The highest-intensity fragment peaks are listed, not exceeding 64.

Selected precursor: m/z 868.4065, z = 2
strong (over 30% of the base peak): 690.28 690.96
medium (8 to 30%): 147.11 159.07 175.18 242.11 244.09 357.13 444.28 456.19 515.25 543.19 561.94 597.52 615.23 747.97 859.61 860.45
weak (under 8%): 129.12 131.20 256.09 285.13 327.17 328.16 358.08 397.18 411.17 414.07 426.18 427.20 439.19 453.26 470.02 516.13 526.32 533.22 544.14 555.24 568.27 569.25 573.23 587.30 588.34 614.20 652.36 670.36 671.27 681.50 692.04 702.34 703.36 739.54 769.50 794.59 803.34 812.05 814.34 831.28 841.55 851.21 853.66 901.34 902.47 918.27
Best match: [Acetyl]-AQDWAGFSEEELRR
Chance of being right: 0.99
Modifications: acetylation on the N-terminus
Chemical formula: C75H110N22O26
Protein match: RAB6-interacting golgin (Gorab, Q8BRM2)
Position in protein: 2-15
Protein's organism: Mus musculus
Observed mass: 1734.798 Da
Ions assigned: 159.07 [immonium W], 175.18 [y1+], 242.11 [b2+], 357.13 [b3+], 358.08 [b3+ 13C], 444.28 [y3+], 515.25 [a4+], 526.32 [b4-NH3+], 533.22 [y8++], 543.19 [b4+], 544.14 [b4+ 13C], 561.94 [y9++], 573.23 [y4+], 597.52 [y10++], 614.20 [b5+], 671.27 [b6+], 690.28 [y11++], 702.34 [y5+], 747.97 [y12++], 814.34 [y6-NH3+], 859.61 [precursor-H2O++]

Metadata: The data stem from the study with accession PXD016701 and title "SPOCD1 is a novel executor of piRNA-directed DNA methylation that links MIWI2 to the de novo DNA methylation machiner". The sample was taken from Mus musculus. Recorded for this sample: material: foetal testis; time: embryonic day 16.5; genotype: Spocd1 HA-tagged (Spocd1HA/+); treatment: benzonase; extract: anti-HA immunoprecipitation. The sample was digested using trypsin. Fragmentation by HCD; spectra measured on Orbitrap Fusion Lumos. Low-resolution MS/MS; allow 0.5 m/z on fragment masses.